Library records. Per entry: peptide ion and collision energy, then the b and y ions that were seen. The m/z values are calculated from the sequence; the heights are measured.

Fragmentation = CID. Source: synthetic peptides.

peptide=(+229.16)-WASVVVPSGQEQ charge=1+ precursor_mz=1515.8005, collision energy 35
487.287 [80] "b2"
574.319 [190] "b3"
645.284 [210] "y6"
673.387 [330] "b4"
744.352 [80] "y7"
772.456 [770] "b5"
843.421 [60] "y8"
871.524 [1000] "b6"
968.577 [10] "b7"
1055.609 [30] "b8"
1112.630 [10] "b9"
1240.689 [50] "b10"
1369.731 [150] "b11"

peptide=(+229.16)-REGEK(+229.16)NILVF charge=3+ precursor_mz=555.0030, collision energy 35
166.086 [29] "y1"
258.161 [29] "b2++"
265.155 [59] "y2"
351.193 [59] "b4++"
386.271 [59] "b1"
491.323 [500] "y4"
529.822 [59] "b5++"
546.337 [29] "y7++"
586.843 [147] "b6++"
643.385 [353] "b7++"
699.927 [1000] "b8++"
701.378 [353] "b4"
749.461 [353] "b9++"

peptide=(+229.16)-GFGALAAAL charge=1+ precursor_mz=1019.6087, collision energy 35
434.260 [60] "b2"
491.282 [100] "b3"
562.319 [330] "b4"
675.403 [530] "b5"
746.440 [800] "b6"
817.477 [1000] "b7"
888.514 [910] "b8"

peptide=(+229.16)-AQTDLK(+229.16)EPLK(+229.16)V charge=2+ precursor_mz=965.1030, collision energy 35
301.207 [30] "b1"
429.266 [60] "b2"
475.344 [120] "y2"
530.314 [50] "b3"
558.345 [20] "b6++"
586.394 [50] "y6++"
588.428 [30] "y3"
622.866 [70] "b7++"
642.936 [510] "y7++"
645.341 [500] "b4"
671.393 [40] "b8++"
685.481 [650] "y4"
700.450 [50] "y8++"
727.935 [90] "b9++"
750.974 [50] "y9++"
758.425 [90] "b5"
814.524 [220] "y5"
815.003 [80] "y10++"
906.564 [1000] "b10++"
1115.682 [210] "b6"
1171.781 [110] "y6"
1244.725 [520] "b7"
1284.865 [400] "y7"
1341.778 [10] "b8"
1399.892 [60] "y8"
1454.862 [80] "b9"
1500.940 [70] "y9"
1628.999 [40] "y10"

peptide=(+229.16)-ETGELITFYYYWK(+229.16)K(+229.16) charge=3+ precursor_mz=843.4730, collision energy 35
359.213 [245] "b1"
367.270 [76] "y2++"
376.276 [566] "y1"
460.260 [434] "b2"
517.282 [94] "b3"
541.842 [566] "y4++"
623.373 [547] "y5++"
646.325 [773] "b4"
704.905 [509] "y6++"
733.534 [642] "y2"
759.409 [887] "b5"
778.439 [415] "y7++"
828.963 [1000] "y8++"
872.493 [604] "b6"
885.505 [264] "y9++"
919.613 [792] "y3"
942.047 [113] "y10++"
973.540 [358] "b7"
1006.568 [132] "y11++"
1035.079 [226] "y12++"
1077.072 [623] "b13++"
1082.676 [698] "y4"
1085.603 [642] "y13++"
1120.609 [226] "b8"
1245.740 [396] "y5"
1283.672 [245] "b9"
1408.803 [170] "y6"
1446.735 [113] "b10"
1555.871 [57] "y7"
1609.799 [76] "b11"
1656.919 [57] "y8"
1795.878 [19] "b12"

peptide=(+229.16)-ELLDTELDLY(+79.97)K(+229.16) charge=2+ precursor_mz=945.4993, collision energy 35
359.213 [210] "b1"
376.276 [480] "y1"
472.297 [1000] "b2"
480.754 [20] "y5++"
545.275 [20] "y6++"
585.381 [180] "b3"
595.799 [30] "y7++"
619.305 [240] "y2"
653.312 [50] "y8++"
700.408 [960] "b4"
732.389 [830] "y3"
766.397 [30] "y10++"
801.456 [230] "b5"
847.416 [450] "y4"
930.498 [820] "b6"
960.500 [220] "y5"
1043.582 [310] "b7"
1089.543 [60] "y6"
1158.609 [640] "b8"
1190.591 [580] "y7"
1271.693 [140] "b9"
1305.618 [180] "y8"
1418.702 [140] "y9"
1514.723 [200] "b10"
1531.786 [70] "y10"

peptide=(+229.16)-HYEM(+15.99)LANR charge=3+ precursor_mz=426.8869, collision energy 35
175.119 [34] "y1"
265.650 [85] "b2++"
289.162 [102] "y2"
310.663 [85] "y5++"
330.171 [644] "b3++"
360.199 [424] "y3"
367.229 [373] "b1"
375.184 [17] "y6++"
403.689 [1000] "b4++"
456.716 [136] "y7++"
460.231 [136] "b5++"
473.283 [424] "y4"
495.749 [51] "b6++"
530.292 [136] "b2"
552.771 [34] "b7++"
620.318 [339] "y5"
659.335 [119] "b3"
749.361 [34] "y6"
806.370 [34] "b4"

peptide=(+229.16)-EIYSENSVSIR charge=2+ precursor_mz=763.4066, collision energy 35
288.203 [40] "y2"
359.213 [850] "b1"
375.235 [70] "y3"
472.297 [590] "b2"
474.303 [80] "y4"
561.336 [100] "y5"
635.360 [510] "b3"
675.378 [630] "y6"
722.392 [290] "b4"
804.421 [140] "y7"
851.435 [530] "b5"
891.453 [550] "y8"
965.478 [240] "b6"
1052.510 [310] "b7"
1054.516 [1000] "y9"
1151.578 [250] "b8"
1167.600 [740] "y10"
1238.610 [210] "b9"
1351.694 [110] "b10"

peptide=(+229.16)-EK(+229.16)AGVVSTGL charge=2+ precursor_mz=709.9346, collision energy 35
290.171 [30] "y3"
359.213 [180] "b1"
377.203 [30] "y4"
472.302 [790] "b5++"
476.271 [10] "y5"
521.837 [1000] "b6++"
565.353 [710] "b7++"
615.877 [390] "b8++"
632.361 [20] "y7"
644.387 [460] "b9++"
716.471 [80] "b2"
787.508 [100] "b3"
844.529 [110] "b4"
943.598 [340] "b5"
1042.666 [340] "b6"
1060.656 [110] "y9"
1129.698 [80] "b7"

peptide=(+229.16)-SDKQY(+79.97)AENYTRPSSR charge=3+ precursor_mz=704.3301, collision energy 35
262.151 [50] "y2"
280.666 [10] "b3++"
301.672 [120] "y5++"
344.695 [30] "b4++"
349.183 [30] "y3"
352.196 [170] "y6++"
432.229 [10] "b2"
433.728 [240] "y7++"
446.236 [750] "y4"
466.210 [90] "b5++"
490.749 [1000] "y8++"
501.728 [60] "b6++"
555.270 [220] "y9++"
560.324 [160] "b3"
566.250 [60] "b7++"
590.789 [190] "y10++"
602.337 [30] "y5"
623.271 [70] "b8++"
688.383 [310] "b4"
712.304 [30] "y11++"
755.327 [20] "b10++"
776.333 [50] "y12++"
833.377 [860] "b11++"
840.380 [50] "y13++"
866.448 [10] "y7"
881.904 [30] "b12++"
897.894 [20] "y14++"
925.420 [40] "b13++"
931.412 [130] "b5"
968.936 [230] "b14++"
980.491 [20] "y8"
1002.450 [80] "b6"
1109.533 [10] "y9"
1131.492 [300] "b7"
1245.535 [50] "b8"
1408.598 [50] "b9"
1509.646 [20] "b10"